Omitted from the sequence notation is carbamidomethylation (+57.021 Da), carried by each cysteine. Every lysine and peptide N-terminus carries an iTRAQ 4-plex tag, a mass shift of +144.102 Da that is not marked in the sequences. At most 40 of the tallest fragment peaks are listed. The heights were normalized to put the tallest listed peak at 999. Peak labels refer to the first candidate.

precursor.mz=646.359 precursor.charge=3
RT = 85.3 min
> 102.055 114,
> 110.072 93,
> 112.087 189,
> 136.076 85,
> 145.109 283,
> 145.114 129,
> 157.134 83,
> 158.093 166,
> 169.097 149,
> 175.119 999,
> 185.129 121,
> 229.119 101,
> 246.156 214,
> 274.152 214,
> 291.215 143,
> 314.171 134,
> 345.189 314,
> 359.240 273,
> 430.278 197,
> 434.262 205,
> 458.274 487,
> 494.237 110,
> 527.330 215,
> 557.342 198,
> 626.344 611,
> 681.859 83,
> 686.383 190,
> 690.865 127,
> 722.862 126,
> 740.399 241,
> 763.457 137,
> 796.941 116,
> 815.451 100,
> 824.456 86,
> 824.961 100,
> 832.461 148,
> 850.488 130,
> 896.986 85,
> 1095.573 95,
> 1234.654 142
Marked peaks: 175.119 y1 +R; 246.156 y2 +A; 359.240 y3 +L; 430.278 y4 +A; 527.330 y5 +P; 434.262 y8^2 +SPR; 626.344 y12^2; 690.865 y13^2 +E; 740.399 y14^2 +V; 796.941 y15^2 +L; 832.461 y16^2 +A; 274.152 b1 +E; 345.189 b2 +A; 458.274 b3 +L; 557.342 b4 +V; 686.383 b5 +E; 158.093 y1-17; 763.457 y7-17; 850.488 y8-17; 1234.654 y12-17; 681.859 y13-18^2; 157.134 int(AL-28); 169.097 int(PA); 185.129 int(AL); 229.119 int(VE); 102.055 E immonium; 112.087 R-17 immonium; 145.109 whole tag
Assignment: EALVEPASESPRPALAR - 99%
Molecular formula: C81[13C]3H141N24[15N]O27; Share of listed intensity explained: 83%; Bonds covered: 11 of 16; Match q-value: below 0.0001; Measured neutral mass: 1936.055 Da

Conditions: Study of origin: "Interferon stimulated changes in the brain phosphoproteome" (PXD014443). Species of origin: Mus musculus. The sample: material: primary astrocytes; extract: singly phosphorylated peptides; fraction: 2. Digestion: trypsin. Instrument = Q Exactive.